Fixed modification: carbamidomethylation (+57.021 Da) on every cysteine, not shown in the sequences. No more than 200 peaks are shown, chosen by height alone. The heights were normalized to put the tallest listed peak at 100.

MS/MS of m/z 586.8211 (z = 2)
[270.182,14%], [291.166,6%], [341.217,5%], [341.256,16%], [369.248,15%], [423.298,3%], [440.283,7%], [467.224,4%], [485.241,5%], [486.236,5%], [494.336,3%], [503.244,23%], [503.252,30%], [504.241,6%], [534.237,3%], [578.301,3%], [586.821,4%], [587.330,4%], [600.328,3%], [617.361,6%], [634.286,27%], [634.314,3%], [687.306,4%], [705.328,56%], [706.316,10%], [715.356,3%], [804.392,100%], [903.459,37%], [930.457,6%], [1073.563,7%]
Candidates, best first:
1. VGLVVAMPDGSK (firm, 99%)
Modified residues: none | Elemental formula: C51H89N13O16S | Calculated monoisotopic mass: 1171.6271 Da | Error: +0.5 ppm | Explained intensity: 74% | From protein: Tail fiber protein (A0A6M4B9N9) | Observed mass: 1171.628 Da | Termini: one end was not made by the enzyme
Marked peaks: b3 at 270.18, y3 at 291.17, a4 at 341.26, b4 at 369.25, y5 at 503.24, parent-NH3^2+ at 578.30, parent^2+ at 586.82, y6 at 634.29, y7-H2O at 687.31, y7 at 705.33, y8 at 804.39, y9 at 903.46, y11 at 1073.56

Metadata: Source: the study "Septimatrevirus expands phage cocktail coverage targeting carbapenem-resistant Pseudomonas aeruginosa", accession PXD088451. Proteins were subjected to digestion with trypsin. Acquisition was done on timsTOF HT.